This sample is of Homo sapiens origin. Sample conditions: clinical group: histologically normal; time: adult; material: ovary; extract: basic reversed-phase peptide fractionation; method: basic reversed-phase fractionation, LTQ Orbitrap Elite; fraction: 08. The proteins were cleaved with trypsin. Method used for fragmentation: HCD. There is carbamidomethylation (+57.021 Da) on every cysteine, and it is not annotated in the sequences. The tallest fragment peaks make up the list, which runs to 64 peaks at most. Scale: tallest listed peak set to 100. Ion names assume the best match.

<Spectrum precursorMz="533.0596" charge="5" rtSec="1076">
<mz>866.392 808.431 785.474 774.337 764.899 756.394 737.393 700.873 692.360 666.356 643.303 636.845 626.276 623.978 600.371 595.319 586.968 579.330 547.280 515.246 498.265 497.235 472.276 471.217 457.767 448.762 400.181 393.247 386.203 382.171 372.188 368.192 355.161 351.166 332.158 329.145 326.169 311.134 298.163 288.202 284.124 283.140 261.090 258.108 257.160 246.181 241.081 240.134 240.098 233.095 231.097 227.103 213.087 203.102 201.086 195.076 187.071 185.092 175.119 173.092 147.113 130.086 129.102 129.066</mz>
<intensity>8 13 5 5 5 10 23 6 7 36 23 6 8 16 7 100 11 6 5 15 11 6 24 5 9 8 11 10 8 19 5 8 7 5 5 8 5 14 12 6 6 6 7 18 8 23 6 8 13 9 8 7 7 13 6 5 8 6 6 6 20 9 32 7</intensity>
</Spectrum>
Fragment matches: 147.113 [y1], 246.181 [y2], 472.276 [y4], 600.371 [y5], 393.247 [y7(2+)], 457.767 [y8(2+)], 579.330 [y10(2+)], 636.845 [y11(2+)], 700.873 [y12(2+)], 764.899 [y13(2+)], 586.968 [y15(3+)], 257.160 [b2], 386.203 [b3], 515.246 [b4], 643.303 [b5], 774.337 [b6], 129.102 [y1-H2O], 130.086 [y1-NH3], 448.762 [y8-H2O(2+)], 692.360 [y12-NH3(2+)], 756.394 [y13-NH3(2+)], 240.134 [b2-NH3], 368.192 [b3-H2O], 185.092 [b3-NH3(2+)], 497.235 [b4-H2O], 326.169 [internal-PEV], 372.188 [internal-QN[Deamidated]K]
Assignment: KQEEQMETEQQN[Deamidated]KDEGKKPEVK (confidence 0.90); else KQEEQMETEQQ[Deamidated]NKDEGKKPEVK (confidence 0.10)
Modifications: deamidation on N12
Calculated mass: 2660.2599 Da
Mass error: +0.6 ppm
Intensity explained: 39%
Protein: PC4 and SFRS1-interacting protein (PSIP1, O75475)
Location: 317-338
Protein's organism: Homo sapiens
Observed mass: 2660.262 Da
Order not shown by the fragments: K1-Q2, T8-E9, K13-D14, G16-K17, P19-E20